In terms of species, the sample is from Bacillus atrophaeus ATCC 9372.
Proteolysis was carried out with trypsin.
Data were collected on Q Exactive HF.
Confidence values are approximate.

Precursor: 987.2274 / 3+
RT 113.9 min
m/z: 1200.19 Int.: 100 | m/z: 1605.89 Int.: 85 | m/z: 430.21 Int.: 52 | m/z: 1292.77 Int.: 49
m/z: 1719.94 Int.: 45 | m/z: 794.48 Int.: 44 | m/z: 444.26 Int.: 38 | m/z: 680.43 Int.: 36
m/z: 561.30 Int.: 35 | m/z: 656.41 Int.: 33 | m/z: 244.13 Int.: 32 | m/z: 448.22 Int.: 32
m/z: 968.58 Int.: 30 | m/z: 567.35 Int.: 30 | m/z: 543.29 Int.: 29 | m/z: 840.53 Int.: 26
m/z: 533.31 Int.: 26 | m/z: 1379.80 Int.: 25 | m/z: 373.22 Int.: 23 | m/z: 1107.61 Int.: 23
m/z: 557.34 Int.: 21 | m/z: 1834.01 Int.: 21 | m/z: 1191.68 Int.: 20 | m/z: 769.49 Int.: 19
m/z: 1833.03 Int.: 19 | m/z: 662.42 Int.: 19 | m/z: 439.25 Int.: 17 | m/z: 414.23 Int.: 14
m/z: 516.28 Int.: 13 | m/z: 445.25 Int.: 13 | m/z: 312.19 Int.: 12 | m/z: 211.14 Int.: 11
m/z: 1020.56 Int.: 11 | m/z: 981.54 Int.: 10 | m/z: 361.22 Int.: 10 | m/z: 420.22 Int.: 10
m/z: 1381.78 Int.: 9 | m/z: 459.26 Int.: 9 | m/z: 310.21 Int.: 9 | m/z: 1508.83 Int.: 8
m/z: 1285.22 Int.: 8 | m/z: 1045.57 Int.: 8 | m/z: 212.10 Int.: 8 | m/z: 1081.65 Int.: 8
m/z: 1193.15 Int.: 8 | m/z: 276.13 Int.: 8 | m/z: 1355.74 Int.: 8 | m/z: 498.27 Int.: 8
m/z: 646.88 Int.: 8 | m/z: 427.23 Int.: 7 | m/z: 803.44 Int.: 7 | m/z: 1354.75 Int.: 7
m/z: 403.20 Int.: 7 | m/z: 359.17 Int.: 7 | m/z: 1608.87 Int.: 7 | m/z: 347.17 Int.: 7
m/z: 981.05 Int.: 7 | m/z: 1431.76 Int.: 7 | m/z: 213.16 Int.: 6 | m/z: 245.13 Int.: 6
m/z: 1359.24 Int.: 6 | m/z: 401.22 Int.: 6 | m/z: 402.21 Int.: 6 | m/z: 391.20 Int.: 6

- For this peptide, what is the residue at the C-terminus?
  Arginine, written R.

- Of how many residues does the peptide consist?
  Its length is 28 residues.

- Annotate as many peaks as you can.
  373.22 (y3+ +PTR) | 444.26 (y4+ +A) | 557.34 (y5+ +I) | 656.41 (y6+ +V) | 769.49 (y7+ +I) | 840.53 (y8+ +A) | 968.58 (y9+ +Q) | 1081.65 (y10+ +I) | 1292.77 (y12+ +PN) | 646.88 (y12++) | 1379.80 (y13+ +S) | 1508.83 (y14+ +E) | 1605.89 (y15+ +P) | 803.44 (y15++) | 1719.94 (y16+ +N) | 1833.03 (y17+ +I) | 981.05 (y18++ +K) | 1045.57 (y19++ +E) | 1200.19 (y22++ +PLV) | 1285.22 (y24++ +GI) | 244.13 (b3+ +TAA) | 391.20 (b4+ +F) | 448.22 (b5+ +G) | 561.30 (b6+ +I) | 1354.75 (b13+) | 427.23 (y4-NH3+) | 1191.68 (y22-NH3++) | 430.21 (b5-H2O+) | 543.29 (b6-H2O+) | 1193.15 (b23-H2O++) | 420.22 (a5+) | 533.31 (a6+) | 981.54 (precursor-NH3+++) | 211.14 (internal IP) | 212.10 (internal NP) | 213.16 (internal LV) | 276.13 (internal AFG) | 310.21 (internal PLV) | 347.17 (internal AAFG) | 439.25 (internal PLVE) | 567.35 (internal PLVEK) | 680.43 (internal PLVEKI)

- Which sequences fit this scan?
  TAAFGIPLVEKINPESPNIQAIVIAPTR, probability 0.99